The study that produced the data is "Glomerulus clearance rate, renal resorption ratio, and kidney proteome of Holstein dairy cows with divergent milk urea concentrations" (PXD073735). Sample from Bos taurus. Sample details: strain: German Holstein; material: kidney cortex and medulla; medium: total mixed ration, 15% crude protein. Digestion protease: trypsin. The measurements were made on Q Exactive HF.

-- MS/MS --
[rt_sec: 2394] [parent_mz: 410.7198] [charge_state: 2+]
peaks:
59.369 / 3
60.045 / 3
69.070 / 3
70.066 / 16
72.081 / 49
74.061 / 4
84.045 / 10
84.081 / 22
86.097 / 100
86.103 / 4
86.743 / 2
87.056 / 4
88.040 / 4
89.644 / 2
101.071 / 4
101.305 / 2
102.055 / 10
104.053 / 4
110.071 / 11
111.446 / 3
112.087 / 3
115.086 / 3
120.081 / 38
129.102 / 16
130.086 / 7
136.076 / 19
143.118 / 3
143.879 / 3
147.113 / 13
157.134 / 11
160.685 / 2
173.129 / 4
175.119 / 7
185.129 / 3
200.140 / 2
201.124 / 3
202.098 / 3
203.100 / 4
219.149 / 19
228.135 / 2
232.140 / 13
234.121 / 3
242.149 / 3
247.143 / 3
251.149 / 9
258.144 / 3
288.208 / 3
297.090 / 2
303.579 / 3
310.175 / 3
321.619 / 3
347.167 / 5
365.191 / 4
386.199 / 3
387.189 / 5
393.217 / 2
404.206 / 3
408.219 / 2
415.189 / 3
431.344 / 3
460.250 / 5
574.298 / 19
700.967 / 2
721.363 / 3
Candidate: VFNLDGR - 99%
Mods: none; Formula: C36H57N11O11; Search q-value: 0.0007; Source protein: tRNA (guanine(37)-N(1))-methyltransferase (TRMT5, Q3MHN8); Protein positions: 349-355; Residues whose order the peaks leave open: none
Peak annotations:
175.119	y1
232.140	y2
347.167	y3
460.250	y4
574.298	y5
721.363	y6
247.143	b2
219.149	a2
200.140	internal-NL-28
228.135	internal-NL
72.081	immonium V
86.097	immonium L/I
87.056	immonium N
88.040	immonium D
112.087	immonium R-17
120.081	immonium F